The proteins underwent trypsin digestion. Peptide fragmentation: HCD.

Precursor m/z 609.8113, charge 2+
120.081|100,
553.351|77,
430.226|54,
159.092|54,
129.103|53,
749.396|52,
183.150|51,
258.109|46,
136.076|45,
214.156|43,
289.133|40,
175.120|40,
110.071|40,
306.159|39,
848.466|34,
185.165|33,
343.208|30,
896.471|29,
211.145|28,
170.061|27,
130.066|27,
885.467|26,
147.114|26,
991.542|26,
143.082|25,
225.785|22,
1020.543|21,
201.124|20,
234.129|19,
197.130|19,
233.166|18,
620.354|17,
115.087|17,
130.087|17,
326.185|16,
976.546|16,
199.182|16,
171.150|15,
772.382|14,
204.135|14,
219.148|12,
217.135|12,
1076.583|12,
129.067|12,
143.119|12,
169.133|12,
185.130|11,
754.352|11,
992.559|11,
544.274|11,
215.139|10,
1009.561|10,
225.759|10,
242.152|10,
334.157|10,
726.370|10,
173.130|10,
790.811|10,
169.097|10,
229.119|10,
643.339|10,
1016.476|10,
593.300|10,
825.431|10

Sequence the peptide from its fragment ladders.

From precursor m/z 609.8113 and charge 2+, the neutral mass comes to 1217.608 Da.

We read the y series from the C-terminus, starting from water plus a proton (19.018):
y1 147.114: +128.096 = K
y2 204.135: +57.021 = G
y4 430.226: +226.091 = a gap (could be E + P, in either order)
y5 544.274: +114.048 = N
y6 643.339: +99.065 = V
y7 772.382: +129.043 = E
y8 885.467: +113.085 = L/I
The gap from the last y ion to the whole peptide (MH+) is 333.15, which corresponds to a gap (could be F + W, in either order)

Sequence with mass gaps: [333.15]LEVN[226.091]GK. I and L are not distinguished.

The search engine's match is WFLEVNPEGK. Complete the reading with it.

- WF: calculated 333.148, observed 333.15
- PE: calculated 226.095, observed 226.091
Calculated mass 1217.608 Da; observed 1217.608 Da.

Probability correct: 99%
Matched peaks: 120.081 -> imm. F | 129.103 -> y1-H2O | 130.087 -> y1-NH3 | 147.114 -> y1 | 159.092 -> imm. W | 204.135 -> y2 | 306.159 -> a2 | 334.157 -> b2 | 430.226 -> y4 | 544.274 -> y5 | 643.339 -> y6 | 772.382 -> y7 | 885.467 -> y8